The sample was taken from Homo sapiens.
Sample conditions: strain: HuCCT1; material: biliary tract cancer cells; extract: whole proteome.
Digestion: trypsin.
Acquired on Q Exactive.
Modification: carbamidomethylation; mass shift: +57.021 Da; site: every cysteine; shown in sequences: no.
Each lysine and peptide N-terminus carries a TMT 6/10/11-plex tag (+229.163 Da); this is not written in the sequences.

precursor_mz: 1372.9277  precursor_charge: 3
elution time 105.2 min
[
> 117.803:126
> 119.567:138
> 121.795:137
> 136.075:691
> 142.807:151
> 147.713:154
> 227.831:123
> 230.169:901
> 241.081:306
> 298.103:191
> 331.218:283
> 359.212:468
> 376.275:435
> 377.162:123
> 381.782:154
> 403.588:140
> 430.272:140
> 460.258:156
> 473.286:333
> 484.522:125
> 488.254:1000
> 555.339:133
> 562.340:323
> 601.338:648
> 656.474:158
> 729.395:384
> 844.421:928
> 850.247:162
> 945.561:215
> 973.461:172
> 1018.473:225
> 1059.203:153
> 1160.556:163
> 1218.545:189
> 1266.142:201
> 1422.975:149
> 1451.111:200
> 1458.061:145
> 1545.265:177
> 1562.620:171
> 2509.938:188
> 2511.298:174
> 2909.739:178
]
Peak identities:
- imm. Y, 136.075
- cleaved tag, 230.169
- a1, 331.218
- b1, 359.212
- y1, 376.275
- a2, 460.258
- y7^2, 473.286
- b2, 488.254
- y3, 562.340
- b3, 601.338
- b4, 729.395
- b5, 844.421
- y7, 945.561
- b6, 973.461
- b11, 1562.620
- b19-NH3, 2509.938
Candidates, best first:
1. EEIQDEEDDDDYVEEGEEEEEEEEGGLRGEK - 0.90
Formula: C162[13C]8H256N38[15N]2O78
Theoretical neutral mass: 4115.7504 Da
Explained intensity: 62%
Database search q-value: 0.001
From protein: Acidic leucine-rich nuclear phosphoprotein 32 family member E (ANP32E, Q9BTT0)
Residues: 224-254
Measured neutral mass: 4115.761 Da
Order not shown by the fragments: E7-D11, Y12-E24, G25-R28, G29-E30